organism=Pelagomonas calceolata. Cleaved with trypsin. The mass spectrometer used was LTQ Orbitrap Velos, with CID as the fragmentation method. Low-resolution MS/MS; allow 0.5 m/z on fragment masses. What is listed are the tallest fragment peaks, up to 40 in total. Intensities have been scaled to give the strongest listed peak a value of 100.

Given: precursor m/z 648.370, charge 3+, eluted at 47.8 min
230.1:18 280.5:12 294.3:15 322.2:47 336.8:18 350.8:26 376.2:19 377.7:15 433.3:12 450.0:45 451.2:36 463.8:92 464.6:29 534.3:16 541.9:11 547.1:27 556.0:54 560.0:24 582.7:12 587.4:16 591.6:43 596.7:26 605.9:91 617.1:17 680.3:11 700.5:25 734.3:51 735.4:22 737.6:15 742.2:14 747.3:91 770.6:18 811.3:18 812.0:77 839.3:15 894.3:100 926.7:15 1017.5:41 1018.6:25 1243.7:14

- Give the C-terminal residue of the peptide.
  It is arginine (R).

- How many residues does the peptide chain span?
  13 residues.

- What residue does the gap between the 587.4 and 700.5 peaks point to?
  The difference is 113.1, which corresponds to leucine or isoleucine (L/I), residue mass 113.1.

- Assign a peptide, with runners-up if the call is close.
  [TMT6plex]-K[TMT6plex]LPEPSVPADEFR (prob. 99%)

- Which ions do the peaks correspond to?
  294.3 is b1++; 322.2 is y2; 350.8 is b2++; 451.2 is y3; 463.8 is b4++; 556.0 is b6++; 587.4 is b1; 605.9 is b7++; 680.3 is b9-H2O++; 700.5 is b2; 734.3 is y6; 735.4 is y6 M+1; 747.3 is b10++; 811.3 is b11++; 926.7 is b4; 1017.5 is y9; 1018.6 is y9 M+1; 1243.7 is y11

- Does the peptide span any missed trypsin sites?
  Missed sites: 1, after K1.

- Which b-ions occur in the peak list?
  b1, b2, b4, b6, b7, b10 and b11.